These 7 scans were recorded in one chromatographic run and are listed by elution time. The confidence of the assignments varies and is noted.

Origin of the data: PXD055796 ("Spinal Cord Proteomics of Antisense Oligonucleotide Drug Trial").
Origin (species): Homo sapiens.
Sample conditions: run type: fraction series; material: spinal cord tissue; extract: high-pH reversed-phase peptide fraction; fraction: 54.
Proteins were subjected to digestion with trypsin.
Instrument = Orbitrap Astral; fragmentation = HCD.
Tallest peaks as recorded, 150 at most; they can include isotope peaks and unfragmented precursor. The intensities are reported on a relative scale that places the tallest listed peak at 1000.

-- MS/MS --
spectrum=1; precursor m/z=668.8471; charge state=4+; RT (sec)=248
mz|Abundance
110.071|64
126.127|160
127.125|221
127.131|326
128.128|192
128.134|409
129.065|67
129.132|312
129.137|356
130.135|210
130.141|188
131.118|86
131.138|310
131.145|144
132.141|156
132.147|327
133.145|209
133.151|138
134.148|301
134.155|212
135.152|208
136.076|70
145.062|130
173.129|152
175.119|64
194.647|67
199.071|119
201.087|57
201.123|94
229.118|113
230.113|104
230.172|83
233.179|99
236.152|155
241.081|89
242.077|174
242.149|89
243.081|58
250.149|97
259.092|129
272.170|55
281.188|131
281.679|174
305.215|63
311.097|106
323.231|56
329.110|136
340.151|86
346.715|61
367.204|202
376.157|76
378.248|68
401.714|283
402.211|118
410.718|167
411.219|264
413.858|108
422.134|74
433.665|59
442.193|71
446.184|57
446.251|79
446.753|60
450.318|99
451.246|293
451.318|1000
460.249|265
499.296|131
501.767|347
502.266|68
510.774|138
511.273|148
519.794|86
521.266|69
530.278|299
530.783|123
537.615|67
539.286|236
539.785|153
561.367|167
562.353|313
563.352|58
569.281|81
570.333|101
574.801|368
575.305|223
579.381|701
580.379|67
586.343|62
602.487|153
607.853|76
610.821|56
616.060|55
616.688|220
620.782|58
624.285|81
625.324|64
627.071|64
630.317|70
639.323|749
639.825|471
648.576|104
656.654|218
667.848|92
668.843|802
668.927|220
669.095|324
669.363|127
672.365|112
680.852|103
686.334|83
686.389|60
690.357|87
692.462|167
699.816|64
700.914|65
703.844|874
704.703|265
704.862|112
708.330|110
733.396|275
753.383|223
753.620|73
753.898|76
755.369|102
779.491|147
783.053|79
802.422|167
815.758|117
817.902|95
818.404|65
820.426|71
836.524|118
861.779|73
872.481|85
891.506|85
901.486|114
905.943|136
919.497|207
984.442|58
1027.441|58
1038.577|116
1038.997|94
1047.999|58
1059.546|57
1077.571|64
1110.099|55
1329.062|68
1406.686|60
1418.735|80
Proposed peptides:
  [TMTpro]-GHAYSVTGAEEVESN[Deamidated]GSLQK[TMTpro] (confidence 90%)
Modified residues: a TMTpro tag on the N-terminus, deamidation on N15 and a TMTpro tag on K20; Bonds covered: 17 of 19
Peak labels: 451.318 (y1); 579.381 (y2); 692.462 (y3); 779.491 (y4); 836.524 (y5); 1038.577 (y7); 519.794 (y7^2); 499.296 (b2); 250.149 (b2^2); 570.333 (b3); 733.396 (b4); 367.204 (b4^2); 820.426 (b5); 410.718 (b5^2); 919.497 (b6); 460.249 (b6^2); 510.774 (b7^2); 1077.571 (b8); 539.286 (b8^2); 574.801 (b9^2); 639.323 (b10^2); 1406.686 (b11); 703.844 (b11^2); 753.383 (b12^2); 817.902 (b13^2); 561.367 (y2-H2O); 562.353 (y2-NH3); 281.679 (y2-NH3^2); 511.273 (y7-NH3^2); 625.324 (y9-NH3^2); 753.898 (y11-H2O^2); 802.422 (b5-H2O); 401.714 (b5-H2O^2); 901.486 (b6-H2O); 451.246 (b6-H2O^2); 501.767 (b7-H2O^2); 1059.546 (b8-H2O); 530.278 (b8-H2O^2); 630.317 (b10-H2O^2); 1038.997 (b18-NH3^2); 891.506 (a6); 668.843 (prec^4); 129.065 (internal GA); 145.062 (internal GS); 173.129 (internal VT-CO); 201.087 (internal AE); 201.123 (internal VT); 229.118 (internal EV); 230.113 (internal TGA); 241.081 (internal EE-H2O); 242.149 (internal LQ); 259.092 (internal EE); 110.071 (H immonium); 136.076 (Y immonium); 305.215 (whole tag); 126.127 (reporter ion); 127.125 (reporter ion); 127.131 (reporter ion); 128.128 (reporter ion); 128.134 (reporter ion); 129.132 (reporter ion); 129.137 (reporter ion); 130.135 (reporter ion); 130.141 (reporter ion); 131.138 (reporter ion); 131.145 (reporter ion); 132.141 (reporter ion); 132.147 (reporter ion); 133.145 (reporter ion); 133.151 (reporter ion); 134.148 (reporter ion); 134.155 (reporter ion); 135.152 (reporter ion); 502.266 (b7-H2O^2 M+1); 530.783 (b8-H2O^2 M+1); 539.785 (b8^2 M+1); 563.352 (y2-NH3 M+1); 575.305 (b9^2 M+1); 580.379 (y2 M+1); 639.825 (b10^2 M+1); 669.095 (prec^4 M+1); 818.404 (b13^2 M+1)

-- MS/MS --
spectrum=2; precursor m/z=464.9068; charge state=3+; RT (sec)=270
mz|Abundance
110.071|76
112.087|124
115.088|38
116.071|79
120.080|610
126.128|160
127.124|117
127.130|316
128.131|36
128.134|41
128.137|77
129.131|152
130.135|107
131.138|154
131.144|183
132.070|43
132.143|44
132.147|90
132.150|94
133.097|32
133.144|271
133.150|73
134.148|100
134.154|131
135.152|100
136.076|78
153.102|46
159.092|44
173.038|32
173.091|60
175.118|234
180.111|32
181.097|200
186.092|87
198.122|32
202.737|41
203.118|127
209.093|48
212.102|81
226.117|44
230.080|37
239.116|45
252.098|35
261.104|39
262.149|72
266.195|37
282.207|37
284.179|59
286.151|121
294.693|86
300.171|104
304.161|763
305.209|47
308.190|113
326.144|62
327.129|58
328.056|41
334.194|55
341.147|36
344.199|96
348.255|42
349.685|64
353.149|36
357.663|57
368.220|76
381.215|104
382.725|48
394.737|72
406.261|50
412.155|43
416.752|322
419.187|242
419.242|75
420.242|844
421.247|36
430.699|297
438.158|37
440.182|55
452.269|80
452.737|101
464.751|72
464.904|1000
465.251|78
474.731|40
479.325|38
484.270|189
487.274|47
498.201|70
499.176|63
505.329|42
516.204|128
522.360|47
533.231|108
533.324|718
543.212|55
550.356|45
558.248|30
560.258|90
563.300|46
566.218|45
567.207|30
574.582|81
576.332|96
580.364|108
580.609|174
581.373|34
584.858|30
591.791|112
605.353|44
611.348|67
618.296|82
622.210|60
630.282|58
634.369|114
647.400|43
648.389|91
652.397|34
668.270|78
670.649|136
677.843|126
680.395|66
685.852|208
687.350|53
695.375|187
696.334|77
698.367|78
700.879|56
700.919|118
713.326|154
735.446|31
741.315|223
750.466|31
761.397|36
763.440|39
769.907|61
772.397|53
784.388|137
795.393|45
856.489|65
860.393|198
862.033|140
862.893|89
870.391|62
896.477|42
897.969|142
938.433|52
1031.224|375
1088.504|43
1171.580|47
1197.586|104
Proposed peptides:
  [TMTpro]-DIFT[Dehydrated]PNDER (confidence 90%)
Modified residues: a TMTpro tag on the N-terminus and dehydration on T4; Bonds covered: 8 of 8
Peak labels: 175.118 (y1); 304.161 (y2); 419.187 (y3); 533.231 (y4); 630.282 (y5); 713.326 (y6); 860.393 (y7); 430.699 (y7^2); 420.242 (b1); 533.324 (b2); 680.395 (b3); 763.440 (b4); 286.151 (y2-H2O); 516.204 (y4-NH3); 505.329 (a2); 652.397 (a3); 464.904 (prec^3); 327.129 (internal PND); 344.199 (internal IFT[Dehydrated]); 112.087 (R-NH3 immonium); 120.080 (F immonium); 126.128 (reporter ion); 127.124 (reporter ion); 127.130 (reporter ion); 128.131 (reporter ion); 128.134 (reporter ion); 128.137 (reporter ion); 129.131 (reporter ion); 130.135 (reporter ion); 131.138 (reporter ion); 131.144 (reporter ion); 132.143 (reporter ion); 132.147 (reporter ion); 132.150 (reporter ion); 133.144 (reporter ion); 133.150 (reporter ion); 134.148 (reporter ion); 134.154 (reporter ion); 135.152 (reporter ion); 421.247 (b1 M+1)

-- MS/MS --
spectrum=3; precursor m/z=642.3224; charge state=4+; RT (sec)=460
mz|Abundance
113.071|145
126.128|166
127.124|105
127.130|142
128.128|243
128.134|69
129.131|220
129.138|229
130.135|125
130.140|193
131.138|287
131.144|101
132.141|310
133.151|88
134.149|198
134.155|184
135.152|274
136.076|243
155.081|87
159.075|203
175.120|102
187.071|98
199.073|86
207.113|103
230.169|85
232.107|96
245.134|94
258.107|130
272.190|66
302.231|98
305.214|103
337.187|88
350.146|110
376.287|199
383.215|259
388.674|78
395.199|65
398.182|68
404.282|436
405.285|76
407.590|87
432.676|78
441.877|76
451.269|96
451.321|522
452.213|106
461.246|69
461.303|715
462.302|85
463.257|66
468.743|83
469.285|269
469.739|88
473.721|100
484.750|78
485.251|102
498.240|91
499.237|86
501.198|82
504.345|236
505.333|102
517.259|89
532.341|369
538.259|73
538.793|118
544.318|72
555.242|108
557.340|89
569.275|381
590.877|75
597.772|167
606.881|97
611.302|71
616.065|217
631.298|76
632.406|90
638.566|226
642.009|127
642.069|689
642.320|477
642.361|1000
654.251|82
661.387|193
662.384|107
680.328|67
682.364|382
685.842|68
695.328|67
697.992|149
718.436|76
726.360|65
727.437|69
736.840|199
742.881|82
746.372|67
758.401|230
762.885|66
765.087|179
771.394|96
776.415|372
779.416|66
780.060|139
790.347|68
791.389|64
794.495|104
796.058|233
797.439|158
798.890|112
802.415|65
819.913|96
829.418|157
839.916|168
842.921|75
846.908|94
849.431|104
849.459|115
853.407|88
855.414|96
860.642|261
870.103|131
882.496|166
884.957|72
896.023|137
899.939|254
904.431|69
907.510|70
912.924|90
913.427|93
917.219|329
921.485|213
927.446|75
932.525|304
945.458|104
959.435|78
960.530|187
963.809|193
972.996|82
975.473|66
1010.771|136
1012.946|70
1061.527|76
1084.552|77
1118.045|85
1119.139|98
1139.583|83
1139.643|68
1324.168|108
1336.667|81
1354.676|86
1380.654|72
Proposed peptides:
  [TMTpro]-VGAEDADGIDM[Oxidation]AYRVLADHAR selected as M+1 (confidence 99%)
Modified residues: a TMTpro tag on the N-terminus and oxidation on M11; Bonds covered: 11 of 20
Peak labels: 175.120 (y1); 383.215 (y3); 498.240 (y4); 569.275 (y5); 682.364 (y6); 802.415 (y14^2); 404.282 (b1); 461.303 (b2); 532.341 (b3); 661.387 (b4); 776.415 (b5); 758.401 (b5-H2O); 376.287 (a1); 504.345 (a3); 642.069 (prec^4); 258.107 (internal GAE); 136.076 (Y immonium); 305.214 (whole tag); 126.128 (reporter ion); 127.124 (reporter ion); 127.130 (reporter ion); 128.128 (reporter ion); 128.134 (reporter ion); 129.131 (reporter ion); 129.138 (reporter ion); 130.135 (reporter ion); 130.140 (reporter ion); 131.138 (reporter ion); 131.144 (reporter ion); 132.141 (reporter ion); 133.151 (reporter ion); 134.149 (reporter ion); 134.155 (reporter ion); 135.152 (reporter ion); 405.285 (b1 M+1); 462.302 (b2 M+1); 642.320 (prec^4 M+1)

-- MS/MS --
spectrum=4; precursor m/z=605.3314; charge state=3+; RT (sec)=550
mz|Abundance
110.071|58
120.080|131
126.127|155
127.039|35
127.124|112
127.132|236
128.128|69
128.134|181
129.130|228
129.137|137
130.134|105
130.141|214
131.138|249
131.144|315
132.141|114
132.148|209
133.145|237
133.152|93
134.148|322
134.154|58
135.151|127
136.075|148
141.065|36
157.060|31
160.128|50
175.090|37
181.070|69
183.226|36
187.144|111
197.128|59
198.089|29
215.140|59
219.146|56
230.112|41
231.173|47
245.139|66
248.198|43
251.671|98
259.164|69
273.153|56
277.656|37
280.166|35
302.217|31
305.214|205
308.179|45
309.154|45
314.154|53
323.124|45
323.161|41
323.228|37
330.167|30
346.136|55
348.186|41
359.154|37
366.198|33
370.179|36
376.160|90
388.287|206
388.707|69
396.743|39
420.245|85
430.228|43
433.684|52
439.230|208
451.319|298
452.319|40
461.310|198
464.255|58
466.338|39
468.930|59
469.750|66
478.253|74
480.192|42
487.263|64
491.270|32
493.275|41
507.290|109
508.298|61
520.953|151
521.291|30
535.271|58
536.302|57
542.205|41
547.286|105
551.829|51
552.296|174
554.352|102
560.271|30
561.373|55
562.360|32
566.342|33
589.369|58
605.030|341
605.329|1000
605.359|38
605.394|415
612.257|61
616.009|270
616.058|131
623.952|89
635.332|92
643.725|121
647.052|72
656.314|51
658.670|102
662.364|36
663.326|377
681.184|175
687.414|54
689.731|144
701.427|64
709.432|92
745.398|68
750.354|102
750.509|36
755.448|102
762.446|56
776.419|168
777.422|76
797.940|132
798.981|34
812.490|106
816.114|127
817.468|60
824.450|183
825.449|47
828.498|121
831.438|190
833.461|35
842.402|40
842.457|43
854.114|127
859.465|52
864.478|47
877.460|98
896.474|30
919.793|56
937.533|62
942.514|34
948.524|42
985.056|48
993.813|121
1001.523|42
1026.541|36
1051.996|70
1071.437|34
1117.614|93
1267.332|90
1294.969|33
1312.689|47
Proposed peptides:
  [TMTpro]-DDQITLDE[Dehydrated]FK[TMTpro] (confidence 60%)
  [TMTpro]-DDQITLD[Dehydrated]EFK[TMTpro] (confidence 30%)
Peak labels for the leading candidate: 451.319 (y1); 709.432 (y3); 824.450 (y4); 937.533 (y5); 420.245 (b1); 535.271 (b2); 663.326 (b3); 776.419 (b4); 877.460 (b5); 859.465 (b5-H2O); 635.332 (a3); 120.080 (F immonium); 305.214 (whole tag); 126.127 (reporter ion); 127.124 (reporter ion); 127.132 (reporter ion); 128.128 (reporter ion); 128.134 (reporter ion); 129.130 (reporter ion); 129.137 (reporter ion); 130.134 (reporter ion); 130.141 (reporter ion); 131.138 (reporter ion); 131.144 (reporter ion); 132.141 (reporter ion); 132.148 (reporter ion); 133.145 (reporter ion); 133.152 (reporter ion); 134.148 (reporter ion); 134.154 (reporter ion); 135.151 (reporter ion); 452.319 (y1 M+1); 777.422 (b4 M+1); 825.449 (y4 M+1)

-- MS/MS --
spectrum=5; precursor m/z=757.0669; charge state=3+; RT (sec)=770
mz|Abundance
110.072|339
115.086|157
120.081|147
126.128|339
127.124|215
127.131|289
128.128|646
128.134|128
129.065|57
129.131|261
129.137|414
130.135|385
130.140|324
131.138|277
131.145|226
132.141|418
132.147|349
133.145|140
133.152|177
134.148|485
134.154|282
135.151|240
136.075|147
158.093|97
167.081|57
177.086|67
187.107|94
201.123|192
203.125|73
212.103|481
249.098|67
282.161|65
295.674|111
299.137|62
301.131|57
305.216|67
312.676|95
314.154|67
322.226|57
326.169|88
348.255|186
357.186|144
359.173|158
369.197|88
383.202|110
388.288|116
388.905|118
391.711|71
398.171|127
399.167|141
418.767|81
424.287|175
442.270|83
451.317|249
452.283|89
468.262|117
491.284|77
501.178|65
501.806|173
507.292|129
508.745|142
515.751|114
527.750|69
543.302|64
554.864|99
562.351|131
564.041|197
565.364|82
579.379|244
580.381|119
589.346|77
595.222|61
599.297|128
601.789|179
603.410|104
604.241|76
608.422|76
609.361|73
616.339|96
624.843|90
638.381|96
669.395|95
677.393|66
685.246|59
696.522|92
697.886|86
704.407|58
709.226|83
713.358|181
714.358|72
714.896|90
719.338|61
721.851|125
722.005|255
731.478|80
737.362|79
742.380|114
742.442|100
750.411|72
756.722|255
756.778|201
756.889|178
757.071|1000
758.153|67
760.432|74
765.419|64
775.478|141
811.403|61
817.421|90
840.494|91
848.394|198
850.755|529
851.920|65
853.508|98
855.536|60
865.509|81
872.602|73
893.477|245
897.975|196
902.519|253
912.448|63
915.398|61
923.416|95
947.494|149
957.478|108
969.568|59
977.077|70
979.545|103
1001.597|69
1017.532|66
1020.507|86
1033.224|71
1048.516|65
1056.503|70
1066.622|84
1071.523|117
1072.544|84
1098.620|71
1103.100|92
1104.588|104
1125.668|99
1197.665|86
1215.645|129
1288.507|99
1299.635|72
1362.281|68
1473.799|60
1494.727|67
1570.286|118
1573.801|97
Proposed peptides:
  [TMTpro]-FM[Oxidation]NPFNMPNLYQK[TMTpro] selected as M+1 (confidence 90%)
Modified residues: a TMTpro tag on the N-terminus, oxidation on M2 and a TMTpro tag on K13; Bonds covered: 10 of 12
Peak labels: 451.317 (y1); 579.379 (y2); 742.442 (y3); 855.536 (y4); 969.568 (y5); 1066.622 (y6); 1197.665 (y7); 452.283 (b1); 713.358 (b3); 957.478 (b5); 1071.523 (b6); 1299.635 (b8); 562.351 (y2-NH3); 424.287 (a1); 120.081 (F immonium); 136.075 (Y immonium); 305.216 (whole tag); 126.128 (reporter ion); 127.124 (reporter ion); 127.131 (reporter ion); 128.128 (reporter ion); 128.134 (reporter ion); 129.131 (reporter ion); 129.137 (reporter ion); 130.135 (reporter ion); 130.140 (reporter ion); 131.138 (reporter ion); 131.145 (reporter ion); 132.141 (reporter ion); 132.147 (reporter ion); 133.145 (reporter ion); 133.152 (reporter ion); 134.148 (reporter ion); 134.154 (reporter ion); 135.151 (reporter ion); 580.381 (y2 M+1); 714.358 (b3 M+1)

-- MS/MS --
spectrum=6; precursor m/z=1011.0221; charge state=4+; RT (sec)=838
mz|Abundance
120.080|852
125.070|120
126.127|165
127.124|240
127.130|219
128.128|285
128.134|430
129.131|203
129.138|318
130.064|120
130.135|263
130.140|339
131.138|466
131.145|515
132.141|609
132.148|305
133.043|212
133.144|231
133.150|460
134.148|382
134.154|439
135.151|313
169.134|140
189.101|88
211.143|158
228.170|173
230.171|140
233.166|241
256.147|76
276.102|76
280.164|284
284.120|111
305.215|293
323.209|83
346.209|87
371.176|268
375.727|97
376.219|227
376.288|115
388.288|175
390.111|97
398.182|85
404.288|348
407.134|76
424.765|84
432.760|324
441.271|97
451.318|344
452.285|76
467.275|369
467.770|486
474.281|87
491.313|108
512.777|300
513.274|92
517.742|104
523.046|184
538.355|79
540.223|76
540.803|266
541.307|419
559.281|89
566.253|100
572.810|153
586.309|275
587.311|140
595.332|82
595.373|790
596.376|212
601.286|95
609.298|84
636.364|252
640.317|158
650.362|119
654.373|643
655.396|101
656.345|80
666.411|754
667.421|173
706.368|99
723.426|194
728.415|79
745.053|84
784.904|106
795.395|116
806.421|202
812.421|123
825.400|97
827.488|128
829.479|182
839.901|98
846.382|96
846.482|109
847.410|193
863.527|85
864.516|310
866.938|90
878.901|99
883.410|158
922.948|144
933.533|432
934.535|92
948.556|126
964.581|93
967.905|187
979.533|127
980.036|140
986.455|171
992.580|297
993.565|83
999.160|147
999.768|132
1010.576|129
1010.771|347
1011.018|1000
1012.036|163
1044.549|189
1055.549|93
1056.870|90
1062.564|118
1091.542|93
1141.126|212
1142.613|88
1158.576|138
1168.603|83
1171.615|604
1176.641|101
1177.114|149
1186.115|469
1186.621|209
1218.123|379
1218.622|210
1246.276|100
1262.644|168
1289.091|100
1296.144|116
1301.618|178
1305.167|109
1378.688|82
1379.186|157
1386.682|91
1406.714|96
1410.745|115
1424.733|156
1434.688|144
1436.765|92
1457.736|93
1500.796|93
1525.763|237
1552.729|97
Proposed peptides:
  [TMTpro]-VSYPLC[Carbamidomethyl]FIFSSPVGC[Carbamidomethyl]K[TMTpro]PEQQMM[Oxidation]YAGSK[TMTpro] selected as M+1 (confidence 45%)
  [TMTpro]-VSYPLC[Carbamidomethyl]FIFSSPVGC[Carbamidomethyl]K[TMTpro]PEQQM[Oxidation]MYAGSK[TMTpro] selected as M+1 (confidence 45%)
  [TMTpro]-VSYPLC[Carbamidomethyl]FIFSSPVGC[Carbamidomethyl]K[TMTpro]P[Oxidation]EQQMMYAGSK[TMTpro] selected as M+1 (confidence 10%)
Peak labels for the leading candidate: 451.318 (y1); 538.355 (y2); 595.373 (y3); 666.411 (y4); 829.479 (y5); 795.395 (y11^2); 1091.542 (y13^2); 1218.123 (y16^2); 812.421 (y16^3); 1305.167 (y18^2); 1378.688 (y19^2); 404.288 (b1); 491.313 (b2); 654.373 (b3); 864.516 (b5); 1171.615 (b7); 609.298 (y8-H2O^2); 1525.763 (y11-CH4SO); 1296.144 (y18-H2O^2); 636.364 (b3-H2O); 1500.796 (b10-H2O); 376.288 (a1); 1010.771 (prec^4); 371.176 (internal PLC[Carbamidomethyl]); 650.362 (internal GC[Carbamidomethyl]K[TMTpro]); 846.482 (internal PVGC[Carbamidomethyl]K[TMTpro]); 120.080 (F immonium); 133.043 (C(cam) immonium); 305.215 (whole tag); 126.127 (reporter ion); 127.124 (reporter ion); 127.130 (reporter ion); 128.128 (reporter ion); 128.134 (reporter ion); 129.131 (reporter ion); 129.138 (reporter ion); 130.135 (reporter ion); 130.140 (reporter ion); 131.138 (reporter ion); 131.145 (reporter ion); 132.141 (reporter ion); 132.148 (reporter ion); 133.144 (reporter ion); 133.150 (reporter ion); 134.148 (reporter ion); 134.154 (reporter ion); 135.151 (reporter ion); 596.376 (y3 M+1); 1011.018 (prec^4 M+1); 1218.622 (y16^2 M+1); 1379.186 (y19^2 M+1)

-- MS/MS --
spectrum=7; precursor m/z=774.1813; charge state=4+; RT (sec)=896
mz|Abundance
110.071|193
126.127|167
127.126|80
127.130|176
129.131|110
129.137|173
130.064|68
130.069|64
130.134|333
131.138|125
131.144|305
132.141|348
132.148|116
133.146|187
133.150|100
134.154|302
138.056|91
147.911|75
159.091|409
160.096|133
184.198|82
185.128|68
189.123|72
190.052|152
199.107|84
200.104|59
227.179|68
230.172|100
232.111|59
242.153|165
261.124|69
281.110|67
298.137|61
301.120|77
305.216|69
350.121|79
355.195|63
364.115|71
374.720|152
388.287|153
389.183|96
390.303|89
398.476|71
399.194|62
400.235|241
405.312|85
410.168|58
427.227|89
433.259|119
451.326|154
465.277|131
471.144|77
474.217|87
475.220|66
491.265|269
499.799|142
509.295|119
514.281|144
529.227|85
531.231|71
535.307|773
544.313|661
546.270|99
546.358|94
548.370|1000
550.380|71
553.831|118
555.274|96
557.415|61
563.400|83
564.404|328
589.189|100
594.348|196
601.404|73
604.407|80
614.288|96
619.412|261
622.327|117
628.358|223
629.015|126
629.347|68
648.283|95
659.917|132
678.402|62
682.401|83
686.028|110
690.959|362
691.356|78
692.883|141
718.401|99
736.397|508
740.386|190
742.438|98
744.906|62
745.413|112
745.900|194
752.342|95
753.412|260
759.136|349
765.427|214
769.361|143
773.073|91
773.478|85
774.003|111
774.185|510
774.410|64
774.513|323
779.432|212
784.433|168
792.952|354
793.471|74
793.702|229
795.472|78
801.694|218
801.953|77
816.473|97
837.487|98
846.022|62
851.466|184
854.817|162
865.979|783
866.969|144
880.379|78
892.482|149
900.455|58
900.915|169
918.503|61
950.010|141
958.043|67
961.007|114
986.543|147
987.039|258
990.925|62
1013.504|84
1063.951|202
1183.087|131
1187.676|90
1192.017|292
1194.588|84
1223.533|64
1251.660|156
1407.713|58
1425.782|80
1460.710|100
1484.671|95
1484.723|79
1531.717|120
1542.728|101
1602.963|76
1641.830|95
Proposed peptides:
  [TMTpro]-LFNHLSAVSESIQALGWVAM[Oxidation]APK[TMTpro] (confidence 99%)
Modified residues: a TMTpro tag on the N-terminus, oxidation on M20 and a TMTpro tag on K23; Bonds covered: 12 of 22
Peak labels: 451.326 (y1); 548.370 (y2); 619.412 (y3); 837.487 (y5); 682.401 (y10^2); 816.473 (b4); 465.277 (b5^2); 544.313 (b7^2); 745.413 (b11^2); 801.953 (b12^2); 865.979 (b13^2); 958.043 (b15^2); 986.543 (b16^2); 601.404 (y3-H2O); 400.235 (b4-NH3^2); 499.799 (b6-H2O^2); 535.307 (b7-H2O^2); 628.358 (b9-H2O^2); 692.883 (b10-H2O^2); 736.397 (b11-H2O^2); 792.952 (b12-H2O^2); 892.482 (b14-H2O^2); 390.303 (a1); 774.185 (prec^4); 242.153 (internal ALG); 110.071 (H immonium); 159.091 (W immonium); 305.216 (whole tag); 126.127 (reporter ion); 127.126 (reporter ion); 127.130 (reporter ion); 129.131 (reporter ion); 129.137 (reporter ion); 130.134 (reporter ion); 131.138 (reporter ion); 131.144 (reporter ion); 132.141 (reporter ion); 132.148 (reporter ion); 133.146 (reporter ion); 133.150 (reporter ion); 134.154 (reporter ion); 160.096 (W immonium M+1); 987.039 (b16^2 M+1)